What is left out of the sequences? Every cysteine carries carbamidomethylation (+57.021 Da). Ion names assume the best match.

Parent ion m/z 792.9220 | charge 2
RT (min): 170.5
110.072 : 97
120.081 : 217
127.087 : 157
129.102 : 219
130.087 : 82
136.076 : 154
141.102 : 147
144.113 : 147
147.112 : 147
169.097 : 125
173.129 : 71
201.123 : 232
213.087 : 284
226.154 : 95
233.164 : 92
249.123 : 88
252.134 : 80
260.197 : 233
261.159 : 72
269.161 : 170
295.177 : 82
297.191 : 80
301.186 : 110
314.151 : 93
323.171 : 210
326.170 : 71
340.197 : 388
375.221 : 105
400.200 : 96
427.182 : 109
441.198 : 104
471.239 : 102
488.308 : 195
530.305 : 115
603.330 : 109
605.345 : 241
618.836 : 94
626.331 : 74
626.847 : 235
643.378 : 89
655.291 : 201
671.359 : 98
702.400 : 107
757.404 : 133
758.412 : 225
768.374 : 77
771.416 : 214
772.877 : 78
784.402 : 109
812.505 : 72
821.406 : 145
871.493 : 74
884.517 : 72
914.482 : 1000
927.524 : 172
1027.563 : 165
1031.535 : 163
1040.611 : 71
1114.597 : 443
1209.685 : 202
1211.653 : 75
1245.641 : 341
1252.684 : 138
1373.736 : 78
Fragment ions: y1 at 147.112, y2 at 260.197, y3 at 375.221, y4 at 488.308, y5 at 603.330, y6 at 702.400, y8 at 914.482, y9 at 1027.563, y10 at 1114.597, y11 at 1245.641, y12 at 1373.736, b3 at 340.197, b4 at 471.239, b6 at 671.359, y1-H2O at 129.102, y1-NH3 at 130.087, b3-NH3 at 323.171, prec-NH3²⁺ at 784.402, int(LPD) at 326.170, int(PDVD) at 427.182, int(PDVDLD) at 655.291
Sequences that fit:
1) [+43.0058]-APKMSLPDVDLDLK	0.95
PTMs: carbamylation on the N-terminus
Backbone bonds with an ion: 11 of 13
Source protein: Neuroblast differentiation-associated protein AHNAK (AHNAK, Q09666)
Organism: Homo sapiens
Neutral mass: 1583.829 Da
Order not shown by the fragments: A1-P2, P7-D8

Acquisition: The biological material was derived from Homo sapiens. Protein digestion was performed with trypsin. Fragmentation by HCD.